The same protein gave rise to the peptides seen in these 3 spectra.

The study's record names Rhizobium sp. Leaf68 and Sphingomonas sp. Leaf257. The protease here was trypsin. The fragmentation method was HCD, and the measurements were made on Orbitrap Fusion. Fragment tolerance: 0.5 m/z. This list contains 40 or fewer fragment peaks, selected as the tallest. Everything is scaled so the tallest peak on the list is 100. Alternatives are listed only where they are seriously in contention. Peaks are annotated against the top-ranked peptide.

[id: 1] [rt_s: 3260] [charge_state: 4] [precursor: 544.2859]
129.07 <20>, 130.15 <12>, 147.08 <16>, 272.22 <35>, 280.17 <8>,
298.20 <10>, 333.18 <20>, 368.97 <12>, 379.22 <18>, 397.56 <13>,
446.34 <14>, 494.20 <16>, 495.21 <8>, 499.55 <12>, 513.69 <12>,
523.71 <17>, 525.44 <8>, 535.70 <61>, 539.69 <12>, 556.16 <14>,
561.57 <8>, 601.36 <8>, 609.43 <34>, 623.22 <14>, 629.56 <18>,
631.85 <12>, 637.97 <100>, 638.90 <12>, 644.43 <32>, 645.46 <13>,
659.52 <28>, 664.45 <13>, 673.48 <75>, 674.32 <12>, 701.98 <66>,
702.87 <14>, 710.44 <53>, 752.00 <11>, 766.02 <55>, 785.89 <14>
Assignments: 147.08 (y1 +K), 333.18 (y3 +SV), 446.34 (y4 +L), 272.22 (y5^2 +P), 644.43 (y6 +T), 379.22 (b4), 494.20 (b5 +D), 623.22 (b6 +E), 609.43 (b11^2), 637.97 (b12^2 +G), 673.48 (b13^2 +A), 701.98 (b14^2 +G), 766.02 (b15^2 +Q), 129.07 (y1-18), 525.44 (y5-18), 664.45 (b13-18^2), 645.46 (y6 iso1)
Interpretation: SGPHDEPLRLDGAGQTPLSVK
Match confidence: 99%

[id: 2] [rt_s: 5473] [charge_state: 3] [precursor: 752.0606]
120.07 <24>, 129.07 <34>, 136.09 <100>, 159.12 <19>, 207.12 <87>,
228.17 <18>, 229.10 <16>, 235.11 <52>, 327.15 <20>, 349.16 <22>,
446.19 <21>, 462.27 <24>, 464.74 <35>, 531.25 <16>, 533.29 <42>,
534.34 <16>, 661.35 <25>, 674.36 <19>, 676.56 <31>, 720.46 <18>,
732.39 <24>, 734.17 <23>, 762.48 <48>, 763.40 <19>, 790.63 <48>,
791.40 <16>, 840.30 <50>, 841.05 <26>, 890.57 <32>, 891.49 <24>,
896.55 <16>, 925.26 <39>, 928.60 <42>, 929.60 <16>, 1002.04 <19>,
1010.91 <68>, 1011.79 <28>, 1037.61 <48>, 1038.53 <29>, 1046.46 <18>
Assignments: 349.16 (y3 +SSR), 462.27 (y4 +L), 533.29 (y5 +A), 661.35 (y6 +Q), 762.48 (y7 +T), 890.57 (y8 +Q), 1037.61 (y9 +F), 676.56 (y11^2 +KW), 734.17 (y12^2 +D), 790.63 (y13^2 +L), 840.30 (y14^2 +V), 896.55 (y15^2 +L), 925.26 (y16^2 +G), 1010.91 (y18^2 +GN), 1046.46 (y19^2 +A), 235.11 (b2 +YA), 446.19 (b5-17), 207.12 (a2), 120.07 (F immonium), 136.09 (Y immonium), 159.12 (W immonium), 534.34 (y5 iso1), 763.40 (y7 iso1), 891.49 (y8 iso1), 1038.53 (y9 iso1)
Interpretation: YAGNGLVLDKWFQTQALSSR
Match confidence: 99%

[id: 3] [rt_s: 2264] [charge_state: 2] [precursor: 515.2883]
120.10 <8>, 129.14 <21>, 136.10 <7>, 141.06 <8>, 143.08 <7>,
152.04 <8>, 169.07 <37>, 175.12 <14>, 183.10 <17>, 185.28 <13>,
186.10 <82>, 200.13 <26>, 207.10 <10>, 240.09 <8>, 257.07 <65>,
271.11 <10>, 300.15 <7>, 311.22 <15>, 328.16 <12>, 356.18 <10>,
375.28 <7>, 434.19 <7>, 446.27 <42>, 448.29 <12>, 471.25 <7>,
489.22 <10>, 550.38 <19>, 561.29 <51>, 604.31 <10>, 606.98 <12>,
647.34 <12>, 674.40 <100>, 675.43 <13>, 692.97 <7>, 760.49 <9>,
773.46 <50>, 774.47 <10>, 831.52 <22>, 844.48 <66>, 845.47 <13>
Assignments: 175.12 (y1 +R), 375.28 (y3 +VT), 446.27 (y4 +A), 561.29 (y5 +D), 674.40 (y6 +I), 773.46 (y7 +V), 844.48 (y8 +A), 186.10 (b2 +GQ), 257.07 (b3 +A), 356.18 (b4 +V), 169.07 (b2-17), 240.09 (b3-17), 328.16 (a4), 675.43 (y6 iso1), 774.47 (y7 iso1), 845.47 (y8 iso1)
Interpretation: GQAVIDAVTR
Match confidence: 99%

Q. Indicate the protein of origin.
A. Aminopeptidase N (pepN, A0ABU5LS75, Sphingomonas sanguinis).

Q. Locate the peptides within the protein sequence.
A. SGPHDEPLRLDGAGQTPLSVK (54-74), GQAVIDAVTR (590-599), YAGNGLVLDKWFQTQALSSR (737-756).

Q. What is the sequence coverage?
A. Coverage 6% (51/867 residues).